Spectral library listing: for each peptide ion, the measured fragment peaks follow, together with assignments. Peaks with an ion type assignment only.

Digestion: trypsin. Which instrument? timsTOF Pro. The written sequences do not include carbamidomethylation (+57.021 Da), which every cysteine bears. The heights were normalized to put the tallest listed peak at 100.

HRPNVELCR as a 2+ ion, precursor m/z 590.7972
277.137 18 b2-NH3
294.160 14 b2
444.223 4 y7++
448.227 15 y3
576.332 5 a5
582.287 46 precursor-NH3++
604.323 9 b5
733.365 28 b6
790.370 6 y6
818.454 5 a7
846.448 13 b7
869.424 4 y7-H2O
870.397 9 y7-NH3
887.428 100 y7
Estimated probability: 98%